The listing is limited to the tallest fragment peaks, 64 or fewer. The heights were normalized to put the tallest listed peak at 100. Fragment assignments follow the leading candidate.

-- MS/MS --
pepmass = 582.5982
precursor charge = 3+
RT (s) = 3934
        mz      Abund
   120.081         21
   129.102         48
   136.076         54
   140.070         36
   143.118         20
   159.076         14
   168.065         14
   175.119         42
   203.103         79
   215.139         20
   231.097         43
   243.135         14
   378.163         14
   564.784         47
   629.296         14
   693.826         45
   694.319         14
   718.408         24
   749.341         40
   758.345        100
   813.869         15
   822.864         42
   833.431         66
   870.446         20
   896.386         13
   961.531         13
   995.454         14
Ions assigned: 175.119 y1 +R, 564.784 y8^2+, 693.826 y10^2+ +EE, 758.345 y11^2+ +E, 822.864 y12^2+ +E, 231.097 b2 +TE, 749.341 y11-18^2+, 813.869 y12-18^2+, 203.103 a2, 215.139 internal EI-28, 243.135 internal EI, 120.081 imm F, 136.076 imm Y
Suggested sequence: TEEEEFREIYNMR
Chance of being right: 99%
Modified residues: none | Elemental formula: C74H112N20O27S | Calculated mass: 1744.7726 Da | Matched intensity: 64% | Bond coverage: 5 of 12 | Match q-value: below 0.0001 | From protein: Protein translocase subunit SecA (secA, Q8DSF0) | Residues: 377-389

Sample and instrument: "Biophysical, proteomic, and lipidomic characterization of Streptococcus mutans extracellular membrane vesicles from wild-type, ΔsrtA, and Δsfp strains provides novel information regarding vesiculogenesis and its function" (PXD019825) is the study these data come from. organism=Streptococcus mutans serotype C. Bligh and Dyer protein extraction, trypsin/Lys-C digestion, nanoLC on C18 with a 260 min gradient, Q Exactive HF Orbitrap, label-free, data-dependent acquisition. Conditions of this sample: material: cytoplasmic membrane; medium: Terleckyj defined medium; genotype: sfp deletion. Digest: trypsin. Tandem mass spectra were obtained on Q Exactive HF.